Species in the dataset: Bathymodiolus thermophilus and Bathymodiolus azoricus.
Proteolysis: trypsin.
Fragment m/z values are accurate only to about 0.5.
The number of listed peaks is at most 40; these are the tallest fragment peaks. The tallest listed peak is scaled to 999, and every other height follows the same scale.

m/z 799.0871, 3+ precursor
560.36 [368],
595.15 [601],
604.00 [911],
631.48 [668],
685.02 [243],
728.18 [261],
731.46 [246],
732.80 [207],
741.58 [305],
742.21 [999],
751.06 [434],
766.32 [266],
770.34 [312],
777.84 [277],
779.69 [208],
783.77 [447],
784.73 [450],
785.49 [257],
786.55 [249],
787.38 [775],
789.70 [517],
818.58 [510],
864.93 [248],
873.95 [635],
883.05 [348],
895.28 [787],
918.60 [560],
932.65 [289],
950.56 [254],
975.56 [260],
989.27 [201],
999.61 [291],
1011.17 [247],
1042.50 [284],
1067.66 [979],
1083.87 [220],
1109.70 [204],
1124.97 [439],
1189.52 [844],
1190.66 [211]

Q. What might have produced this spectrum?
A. SVIDVDLGDKFPTITYANALDK - confident, 99%

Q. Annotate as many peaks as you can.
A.
742.21 b7
1067.66 b20++
604.00 y11++
1189.52 b11
895.28 y8
631.48 y6
595.15 b11++
918.60 b17++
1124.97 b21++
751.06 b14++
560.36 y5
883.05 b16++
770.34 y21+++
741.58 y13++
932.65 y17-H2O++
1042.50 b10
975.56 b18++
1011.17 b19++
1190.66 b11 13C
1109.70 y10